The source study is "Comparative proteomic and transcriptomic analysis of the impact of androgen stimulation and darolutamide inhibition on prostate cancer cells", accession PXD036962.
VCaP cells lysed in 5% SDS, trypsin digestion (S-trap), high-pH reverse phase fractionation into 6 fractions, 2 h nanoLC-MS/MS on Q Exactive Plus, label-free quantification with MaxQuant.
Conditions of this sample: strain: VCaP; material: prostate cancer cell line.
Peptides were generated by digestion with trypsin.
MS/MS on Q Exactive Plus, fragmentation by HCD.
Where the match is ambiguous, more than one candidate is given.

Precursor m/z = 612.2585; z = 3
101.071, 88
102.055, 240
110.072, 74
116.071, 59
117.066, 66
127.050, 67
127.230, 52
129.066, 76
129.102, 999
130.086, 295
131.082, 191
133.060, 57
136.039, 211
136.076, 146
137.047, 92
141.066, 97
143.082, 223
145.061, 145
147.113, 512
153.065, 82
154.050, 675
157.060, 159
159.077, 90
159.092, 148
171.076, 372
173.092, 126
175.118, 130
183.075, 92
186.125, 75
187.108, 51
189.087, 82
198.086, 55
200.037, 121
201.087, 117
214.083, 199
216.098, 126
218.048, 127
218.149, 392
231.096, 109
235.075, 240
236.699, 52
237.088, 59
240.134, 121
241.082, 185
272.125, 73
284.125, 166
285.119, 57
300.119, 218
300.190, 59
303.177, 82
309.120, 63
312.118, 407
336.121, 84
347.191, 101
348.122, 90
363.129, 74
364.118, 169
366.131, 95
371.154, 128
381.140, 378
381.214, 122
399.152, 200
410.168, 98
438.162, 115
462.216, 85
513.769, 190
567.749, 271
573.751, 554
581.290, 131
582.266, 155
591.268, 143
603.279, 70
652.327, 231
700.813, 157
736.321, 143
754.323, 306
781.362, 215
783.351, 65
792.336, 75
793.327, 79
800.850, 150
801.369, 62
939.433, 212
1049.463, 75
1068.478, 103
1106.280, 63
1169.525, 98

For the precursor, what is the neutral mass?
1833.754 Da, which is the difference m/z − 1.00728 multiplied by 3.

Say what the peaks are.
147.113 is y1 +K; 218.149 is y2 +A; 347.191 is y3 +E; 462.216 is y4 +D; 591.268 is y5 +E; 754.323 is y6 +Y; 939.433 is y8 +GK; 1068.478 is y9 +E; 1169.525 is y10 +T; 700.813 is y13(2+) +GSS; 736.321 is y14(2+) +A; 800.850 is y15(2+) +E; 235.075 is b2 +SM[Oxidation]; 364.118 is b3 +E; 129.102 is y1-H2O; 130.086 is y1-NH3; 792.336 is y15-NH3(2+); 171.076 is b2-CH4SO; 300.119 is b3-CH4SO; 371.154 is b4-CH4SO; 336.121 is a3; 198.086 is internal AGS-H2O; 216.098 is internal AGS; 348.122 is internal M[Oxidation]EA; 102.055 is Imm-E; 136.076 is Imm-Y

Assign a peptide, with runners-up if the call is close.
  SM[Oxidation]EAGSSTEGKYEDEAK	confident